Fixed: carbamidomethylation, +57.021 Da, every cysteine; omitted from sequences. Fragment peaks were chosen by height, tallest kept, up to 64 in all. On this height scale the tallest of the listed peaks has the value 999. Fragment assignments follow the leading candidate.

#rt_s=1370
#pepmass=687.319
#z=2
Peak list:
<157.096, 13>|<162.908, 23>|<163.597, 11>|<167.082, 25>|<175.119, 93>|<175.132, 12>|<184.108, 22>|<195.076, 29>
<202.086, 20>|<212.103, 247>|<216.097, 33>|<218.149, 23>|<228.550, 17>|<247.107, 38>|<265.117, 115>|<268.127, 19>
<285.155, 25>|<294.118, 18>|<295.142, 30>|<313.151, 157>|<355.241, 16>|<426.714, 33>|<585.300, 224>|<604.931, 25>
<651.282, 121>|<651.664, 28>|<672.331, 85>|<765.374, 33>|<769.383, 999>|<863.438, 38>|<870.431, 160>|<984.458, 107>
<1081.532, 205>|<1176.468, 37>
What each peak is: y1 at 175.119, y5 at 585.300, y6 at 672.331, y7 at 769.383, y8 at 870.431, y10 at 1081.532, y8-18^2+ at 426.714, a2 at 265.117, int PN-28 at 184.108, int PN at 212.103, int NT at 216.097, int PNT-18 at 295.142, int PNT at 313.151
Top hit: EYPNTPSPSPER
Confidence: almost certain
Formula: C59H88N16O22; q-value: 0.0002; Order not fixed by the main ion series: E1-Y2, P3-N4, P8-E11

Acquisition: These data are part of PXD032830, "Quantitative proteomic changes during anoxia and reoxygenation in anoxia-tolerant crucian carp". Sample details: organism: Carassius carassius. Proteolysis: trypsin. For these measurements the instrument was Q Exactive.